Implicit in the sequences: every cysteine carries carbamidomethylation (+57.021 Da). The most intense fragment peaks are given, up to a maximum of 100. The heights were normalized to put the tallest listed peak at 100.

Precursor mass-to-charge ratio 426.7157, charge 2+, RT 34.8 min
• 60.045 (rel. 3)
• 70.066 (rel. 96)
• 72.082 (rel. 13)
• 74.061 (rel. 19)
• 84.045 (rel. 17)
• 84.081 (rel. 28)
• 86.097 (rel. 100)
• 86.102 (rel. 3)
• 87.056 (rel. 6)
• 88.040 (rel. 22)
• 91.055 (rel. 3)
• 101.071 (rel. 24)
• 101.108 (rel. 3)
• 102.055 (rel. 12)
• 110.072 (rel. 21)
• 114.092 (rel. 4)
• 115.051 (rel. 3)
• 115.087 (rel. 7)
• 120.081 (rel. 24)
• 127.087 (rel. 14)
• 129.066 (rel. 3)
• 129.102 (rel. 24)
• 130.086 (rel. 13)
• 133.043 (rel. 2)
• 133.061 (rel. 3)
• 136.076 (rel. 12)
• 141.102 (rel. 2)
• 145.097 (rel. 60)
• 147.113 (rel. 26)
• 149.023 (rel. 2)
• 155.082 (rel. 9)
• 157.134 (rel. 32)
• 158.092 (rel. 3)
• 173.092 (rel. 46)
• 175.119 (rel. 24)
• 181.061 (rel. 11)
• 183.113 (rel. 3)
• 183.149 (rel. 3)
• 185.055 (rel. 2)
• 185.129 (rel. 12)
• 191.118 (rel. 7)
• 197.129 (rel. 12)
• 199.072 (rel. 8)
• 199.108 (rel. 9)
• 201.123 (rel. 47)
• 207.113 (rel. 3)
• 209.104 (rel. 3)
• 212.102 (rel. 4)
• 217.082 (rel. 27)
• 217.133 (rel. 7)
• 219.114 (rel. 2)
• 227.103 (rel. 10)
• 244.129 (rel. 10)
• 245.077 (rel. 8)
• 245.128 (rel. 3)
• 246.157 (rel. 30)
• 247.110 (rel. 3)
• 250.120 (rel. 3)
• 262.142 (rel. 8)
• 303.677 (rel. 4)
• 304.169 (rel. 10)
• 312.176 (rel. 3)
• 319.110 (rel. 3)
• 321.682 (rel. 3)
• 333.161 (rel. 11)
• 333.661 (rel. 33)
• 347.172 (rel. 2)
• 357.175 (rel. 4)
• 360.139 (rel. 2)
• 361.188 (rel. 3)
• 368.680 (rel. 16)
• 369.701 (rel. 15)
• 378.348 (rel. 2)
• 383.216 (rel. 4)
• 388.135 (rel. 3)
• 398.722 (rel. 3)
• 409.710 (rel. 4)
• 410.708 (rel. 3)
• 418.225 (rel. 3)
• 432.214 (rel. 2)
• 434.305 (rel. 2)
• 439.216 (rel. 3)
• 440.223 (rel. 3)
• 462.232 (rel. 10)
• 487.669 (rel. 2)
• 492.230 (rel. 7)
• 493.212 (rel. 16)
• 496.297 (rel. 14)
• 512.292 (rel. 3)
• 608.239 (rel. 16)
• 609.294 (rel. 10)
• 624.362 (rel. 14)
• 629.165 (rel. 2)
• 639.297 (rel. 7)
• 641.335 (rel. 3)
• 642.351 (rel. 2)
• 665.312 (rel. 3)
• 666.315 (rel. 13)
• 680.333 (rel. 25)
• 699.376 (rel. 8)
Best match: TAAFTDAR - very high
PTMs: none
Calculated monoisotopic mass: 851.4137 Da
Error: +3.7 ppm
Explained intensity: 24%
Bonds covered: 6 of 7
Fragment ions: a1 (74.061) | imm. D (88.040) | imm. F (120.081) | a2 (145.097) | b2-H2O (155.082) | y1-NH3 (158.092) | b2 (173.092) | y1 (175.119) | b3 (244.129) | y2 (246.157) | y3 (361.188) | y4 (462.232) | y5 (609.294) | y6 (680.333)

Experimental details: organism=Mus musculus. Conditions of this sample: strain: CT26; tumor type: colorectal cancer; extract: membrane-enriched fraction. Protein cleavage by trypsin. The peptide ions were fragmented by HCD; the mass spectrometer was Q Exactive.